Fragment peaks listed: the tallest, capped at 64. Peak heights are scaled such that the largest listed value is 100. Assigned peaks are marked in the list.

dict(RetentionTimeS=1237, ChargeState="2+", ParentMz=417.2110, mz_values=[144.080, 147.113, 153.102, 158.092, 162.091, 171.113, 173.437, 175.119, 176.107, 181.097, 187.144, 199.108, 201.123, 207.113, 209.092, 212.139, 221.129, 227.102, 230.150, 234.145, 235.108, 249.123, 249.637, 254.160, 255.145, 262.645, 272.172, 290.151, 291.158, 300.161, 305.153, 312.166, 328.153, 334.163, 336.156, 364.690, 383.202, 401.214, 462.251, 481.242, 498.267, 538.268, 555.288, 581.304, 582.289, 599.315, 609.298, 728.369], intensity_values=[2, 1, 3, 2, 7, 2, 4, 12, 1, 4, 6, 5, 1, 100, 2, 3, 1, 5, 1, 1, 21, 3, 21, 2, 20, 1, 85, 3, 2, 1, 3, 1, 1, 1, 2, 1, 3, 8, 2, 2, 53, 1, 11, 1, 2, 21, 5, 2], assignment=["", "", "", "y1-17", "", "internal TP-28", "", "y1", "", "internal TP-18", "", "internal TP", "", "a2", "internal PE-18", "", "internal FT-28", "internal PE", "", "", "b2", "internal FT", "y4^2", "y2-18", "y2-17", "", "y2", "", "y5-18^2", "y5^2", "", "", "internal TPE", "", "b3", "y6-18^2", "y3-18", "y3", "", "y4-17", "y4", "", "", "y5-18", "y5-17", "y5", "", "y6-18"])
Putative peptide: SFTPEPR
How sure: 0.99
Formula: C37H56N10O12; Calculated mass: 832.4079 Da; Precursor error: -0.6 ppm; Matched intensity: 87%; Protein: Electron transfer flavoprotein small subunit (etfB1, Q188I4); Species: Clostridioides difficile; Observed mass: 832.407 Da; Residues whose order the peaks leave open: S1-F2

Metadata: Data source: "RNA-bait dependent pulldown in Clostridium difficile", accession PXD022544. The sample was obtained from Clostridioides difficile 630. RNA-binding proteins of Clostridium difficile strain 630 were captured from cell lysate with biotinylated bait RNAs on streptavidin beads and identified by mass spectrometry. Digestion was done with trypsin. Note that the data were acquired on Orbitrap Fusion with HCD fragmentation.